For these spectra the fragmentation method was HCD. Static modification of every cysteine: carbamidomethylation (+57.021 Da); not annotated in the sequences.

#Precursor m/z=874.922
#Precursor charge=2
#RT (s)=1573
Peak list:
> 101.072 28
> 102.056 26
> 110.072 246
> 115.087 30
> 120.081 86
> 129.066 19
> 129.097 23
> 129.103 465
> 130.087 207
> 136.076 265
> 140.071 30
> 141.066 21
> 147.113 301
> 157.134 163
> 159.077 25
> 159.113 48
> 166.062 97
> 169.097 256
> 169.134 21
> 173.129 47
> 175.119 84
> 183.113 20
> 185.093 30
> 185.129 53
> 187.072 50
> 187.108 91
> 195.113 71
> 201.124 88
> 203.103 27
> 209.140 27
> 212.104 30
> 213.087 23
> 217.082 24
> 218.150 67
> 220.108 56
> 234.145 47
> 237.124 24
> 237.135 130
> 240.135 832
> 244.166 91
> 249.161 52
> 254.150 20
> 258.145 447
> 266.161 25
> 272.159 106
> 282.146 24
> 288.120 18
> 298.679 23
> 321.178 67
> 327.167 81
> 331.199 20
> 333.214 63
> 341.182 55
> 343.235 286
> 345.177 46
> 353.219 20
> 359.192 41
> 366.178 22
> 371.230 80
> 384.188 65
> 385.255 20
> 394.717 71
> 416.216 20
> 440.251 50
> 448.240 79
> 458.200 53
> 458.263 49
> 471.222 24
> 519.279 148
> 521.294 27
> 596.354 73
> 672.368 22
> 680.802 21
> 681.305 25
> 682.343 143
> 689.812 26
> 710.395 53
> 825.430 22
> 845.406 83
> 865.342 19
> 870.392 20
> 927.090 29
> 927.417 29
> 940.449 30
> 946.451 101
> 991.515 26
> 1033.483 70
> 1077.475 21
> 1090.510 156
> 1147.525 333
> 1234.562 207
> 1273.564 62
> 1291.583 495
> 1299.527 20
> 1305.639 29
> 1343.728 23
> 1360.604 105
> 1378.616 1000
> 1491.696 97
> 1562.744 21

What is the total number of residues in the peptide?
The peptide is 18 residues long.

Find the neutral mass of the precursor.
First m/z − 1.00728, then × 2: 1747.829 Da.

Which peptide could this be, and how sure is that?
- VSAISGSGGSTYYADSVK (0.99)

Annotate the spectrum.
{"129.103": "y1-18", "130.087": "y1-17", "136.076": "immonium Y", "141.066": "internal SA-18", "147.113": "y1", "157.134": "internal AI-28", "159.077": "internal SA", "159.113": "a2", "169.097": "b2-18", "173.129": "internal IS-28", "183.113": "internal IS-18", "185.129": "internal AI", "187.072": "internal AD", "187.108": "b2", "201.124": "internal IS", "240.135": "b3-18", "254.150": "internal SAI-18", "258.145": "b3", "272.159": "internal SAI", "333.214": "y3", "343.235": "a4", "345.177": "internal ISGS", "353.219": "b4-18", "359.192": "internal SAIS", "371.230": "b4", "440.251": "b5-18", "448.240": "y4", "458.263": "b5", "519.279": "y5", "680.802": "y14-18(2+)", "681.305": "y14-17(2+)", "682.343": "y6", "689.812": "y14(2+)", "845.406": "y7", "946.451": "y8", "1033.483": "y9", "1090.510": "y10", "1147.525": "y11", "1234.562": "y12", "1273.564": "y13-18", "1291.583": "y13", "1360.604": "y14-18", "1378.616": "y14", "1491.696": "y15", "1562.744": "y16"}

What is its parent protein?
Immunoglobulin heavy variable 3-23 (IGHV3-23, P01764), residues 67 to 84.

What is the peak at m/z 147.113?
m/z 147.113 = y1; the last residue (K), charge 1+.

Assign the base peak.
The peak at m/z 1378.616 is the ion y14, which here means the last 14 residues (SGSGGSTYYADSVK), charge 1+.

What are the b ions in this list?
b2, b3, b4 and b5.